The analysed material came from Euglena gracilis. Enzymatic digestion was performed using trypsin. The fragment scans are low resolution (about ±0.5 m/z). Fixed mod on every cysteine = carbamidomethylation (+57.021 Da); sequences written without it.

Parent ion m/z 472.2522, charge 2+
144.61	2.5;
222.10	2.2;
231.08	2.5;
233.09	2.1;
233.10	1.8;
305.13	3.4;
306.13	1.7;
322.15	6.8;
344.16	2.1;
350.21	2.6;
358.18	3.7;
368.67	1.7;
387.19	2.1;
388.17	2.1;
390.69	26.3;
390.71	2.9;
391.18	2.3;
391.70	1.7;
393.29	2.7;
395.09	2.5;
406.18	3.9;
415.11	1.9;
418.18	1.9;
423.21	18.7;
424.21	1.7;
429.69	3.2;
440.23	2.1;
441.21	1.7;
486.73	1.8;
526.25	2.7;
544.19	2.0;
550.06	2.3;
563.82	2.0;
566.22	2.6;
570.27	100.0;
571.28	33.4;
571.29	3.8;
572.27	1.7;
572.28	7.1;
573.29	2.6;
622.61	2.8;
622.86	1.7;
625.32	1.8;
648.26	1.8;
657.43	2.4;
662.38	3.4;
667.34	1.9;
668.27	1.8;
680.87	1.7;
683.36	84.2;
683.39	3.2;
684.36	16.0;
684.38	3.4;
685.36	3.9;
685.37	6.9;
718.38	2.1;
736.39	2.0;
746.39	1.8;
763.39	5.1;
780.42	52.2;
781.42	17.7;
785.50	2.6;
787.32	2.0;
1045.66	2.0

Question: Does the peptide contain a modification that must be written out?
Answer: No, there is none to report.

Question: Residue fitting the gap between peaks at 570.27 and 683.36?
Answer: The difference is 113.09, which corresponds to leucine or isoleucine (L/I), residue mass 113.08.

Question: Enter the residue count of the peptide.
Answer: 7 residues in total.

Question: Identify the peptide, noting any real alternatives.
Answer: YPIFTFR
Estimated probability: 99%

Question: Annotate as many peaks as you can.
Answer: {"322.15": "y2", "423.21": "y3", "570.27": "y4", "683.36": "y5", "780.42": "y6", "390.69": "y6^2+", "305.13": "y2-NH3", "406.18": "y3-NH3", "763.39": "y6-NH3", "233.09": "a2", "424.21": "y3 iso1", "571.28": "y4 iso1", "781.42": "y6 iso1"}

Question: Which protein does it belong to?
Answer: Cytochrome b559 subunit beta (psbF, P05334), residues 9 to 15.

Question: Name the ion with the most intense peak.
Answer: The peak at m/z 570.27 is assigned to y4, which represents the last 4 residues (FTFR), charge 1+.

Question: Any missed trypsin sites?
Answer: No, none.

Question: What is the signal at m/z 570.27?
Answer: Peak m/z 570.27 -> y4: the last 4 residues (FTFR), charge 1+.